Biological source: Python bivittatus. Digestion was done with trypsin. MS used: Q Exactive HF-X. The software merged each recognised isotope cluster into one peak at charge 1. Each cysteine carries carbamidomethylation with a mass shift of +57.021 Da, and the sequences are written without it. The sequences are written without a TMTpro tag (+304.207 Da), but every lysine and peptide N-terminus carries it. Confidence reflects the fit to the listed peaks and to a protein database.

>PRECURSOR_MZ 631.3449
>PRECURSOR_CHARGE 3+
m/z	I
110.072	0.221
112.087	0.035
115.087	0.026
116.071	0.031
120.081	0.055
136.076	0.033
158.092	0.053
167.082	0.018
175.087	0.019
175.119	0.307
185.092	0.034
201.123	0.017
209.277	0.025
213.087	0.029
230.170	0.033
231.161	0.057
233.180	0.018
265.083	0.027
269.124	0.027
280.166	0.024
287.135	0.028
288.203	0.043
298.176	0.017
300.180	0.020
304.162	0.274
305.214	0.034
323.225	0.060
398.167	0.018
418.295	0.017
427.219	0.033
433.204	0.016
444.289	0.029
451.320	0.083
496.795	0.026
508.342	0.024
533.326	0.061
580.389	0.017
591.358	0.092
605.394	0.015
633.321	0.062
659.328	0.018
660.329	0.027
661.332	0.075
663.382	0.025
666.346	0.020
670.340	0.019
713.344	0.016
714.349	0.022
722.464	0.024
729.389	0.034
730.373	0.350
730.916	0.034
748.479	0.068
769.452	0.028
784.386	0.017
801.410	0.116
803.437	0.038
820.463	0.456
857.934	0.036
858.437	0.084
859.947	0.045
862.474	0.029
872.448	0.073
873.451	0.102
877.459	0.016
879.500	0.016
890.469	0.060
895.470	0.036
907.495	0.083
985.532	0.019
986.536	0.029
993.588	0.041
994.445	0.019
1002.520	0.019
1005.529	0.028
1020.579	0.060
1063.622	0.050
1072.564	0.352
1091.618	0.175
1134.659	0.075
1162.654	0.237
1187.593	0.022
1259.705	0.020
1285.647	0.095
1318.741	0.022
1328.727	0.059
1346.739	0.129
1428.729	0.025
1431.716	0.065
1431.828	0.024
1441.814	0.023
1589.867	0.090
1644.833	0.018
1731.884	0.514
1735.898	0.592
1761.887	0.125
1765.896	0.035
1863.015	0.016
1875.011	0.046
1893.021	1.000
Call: RFPDSLAAPSLEER
Chance of being right: 99%
Monoisotopic mass: 1891.0124 Da | Error: +0.2 ppm | From protein: SPARC-related modular calcium-binding protein 1-like isoform X1 (LOC103057598, A0A9F5ILV8) | Position in protein: 360-373 | Order taken from the database: F2-P3
Labelled peaks: 175.119 -> y1 +R | 304.162 -> y2 +E | 433.204 -> y3 +E | 633.321 -> y5 +SL | 730.373 -> y6 +P | 801.410 -> y7 +A | 872.448 -> y8 +A | 985.532 -> y9 +L | 1072.564 -> y10 +S | 1187.593 -> y11 +D | 1431.716 -> y13 +FP | 231.161 -> b1++ +R | 820.463 -> b4 +FPD | 907.495 -> b5 +S | 1020.579 -> b6 +L | 1091.618 -> b7 +A | 1162.654 -> b8 +A | 1259.705 -> b9 +P | 1346.739 -> b10 +S | 158.092 -> y1-NH3 | 287.135 -> y2-NH3 | 713.344 -> y6-NH3 | 784.386 -> y7-NH3 | 591.358 -> b2-NH3 | 803.437 -> b4-NH3 | 890.469 -> b5-NH3 | 1328.727 -> b10-H2O | 1441.814 -> b11-H2O | 580.389 -> a2 | 879.500 -> a5 | 1063.622 -> a7 | 1134.659 -> a8 | 1318.741 -> a10 | 167.082 -> PS-H2O internal | 185.092 -> PS internal | 201.123 -> SL internal | 213.087 -> PD internal | 280.166 -> PSL-H2O internal | 298.176 -> PSL internal | 427.219 -> PSLE internal | 112.087 -> immonium R-NH3 | 120.081 -> immonium F | 305.214 -> cleaved tag